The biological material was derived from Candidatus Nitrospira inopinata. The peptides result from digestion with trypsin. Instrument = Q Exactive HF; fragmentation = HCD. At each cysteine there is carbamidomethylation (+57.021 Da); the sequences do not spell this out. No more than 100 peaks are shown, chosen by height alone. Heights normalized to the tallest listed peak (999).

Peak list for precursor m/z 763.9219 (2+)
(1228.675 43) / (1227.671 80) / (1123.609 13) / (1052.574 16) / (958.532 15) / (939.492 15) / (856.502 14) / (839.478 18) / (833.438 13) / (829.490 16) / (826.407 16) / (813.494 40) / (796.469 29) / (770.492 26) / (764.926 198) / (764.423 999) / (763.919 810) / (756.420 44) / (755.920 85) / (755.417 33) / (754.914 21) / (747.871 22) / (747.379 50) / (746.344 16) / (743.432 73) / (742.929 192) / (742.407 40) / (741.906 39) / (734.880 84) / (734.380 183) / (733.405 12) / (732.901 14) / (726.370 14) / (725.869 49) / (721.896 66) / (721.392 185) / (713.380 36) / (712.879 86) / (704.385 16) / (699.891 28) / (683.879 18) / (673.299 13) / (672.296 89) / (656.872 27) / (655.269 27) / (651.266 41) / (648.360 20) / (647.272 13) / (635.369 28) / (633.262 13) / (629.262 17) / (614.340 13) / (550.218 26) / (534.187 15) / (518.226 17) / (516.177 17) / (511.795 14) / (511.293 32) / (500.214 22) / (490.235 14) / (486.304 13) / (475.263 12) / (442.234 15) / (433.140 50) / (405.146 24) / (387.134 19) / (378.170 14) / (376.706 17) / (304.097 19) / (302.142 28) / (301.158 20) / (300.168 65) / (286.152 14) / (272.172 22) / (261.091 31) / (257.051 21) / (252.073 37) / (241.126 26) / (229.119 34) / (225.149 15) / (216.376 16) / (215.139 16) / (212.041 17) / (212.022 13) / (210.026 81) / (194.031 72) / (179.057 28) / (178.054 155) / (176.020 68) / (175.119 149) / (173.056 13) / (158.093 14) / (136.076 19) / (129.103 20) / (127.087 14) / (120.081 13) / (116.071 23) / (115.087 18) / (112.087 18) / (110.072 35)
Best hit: [Acetyl]-TRPTAEQIIATQR - 99%
Mods: acetylation on the N-terminus; Elemental formula: C64H111N21O22; Calculated monoisotopic mass: 1525.8213 Da; Mass error: +5.2 ppm; Protein's organism: Candidatus Nitrospira; Precursor neutral mass: 1525.829 Da; Order not shown by the fragments: T1-R2, P3-A5, T11-Q12
Ions assigned:
* 112.09 = imm. R-NH3
* 116.07 = a1
* 158.09 = y1-NH3
* 175.12 = y1
* 272.17 = a2
* 286.15 = y2-NH3
* 300.17 = b2
* 475.26 = y4
* 614.34 = y11^2+
* 683.88 = y12-NH3^2+
* 754.91 = prec-H2O^2+
* 755.42 = prec-H2O^2+ isotope
* 763.92 = prec^2+
* 764.42 = prec^2+ isotope
* 764.93 = prec^2+ 2nd isotope
* 826.41 = b7
* 829.49 = y7
* 939.49 = b8
* 958.53 = y8
* 1052.57 = b9
* 1123.61 = b10
* 1227.67 = y11
* 1228.68 = y11 isotope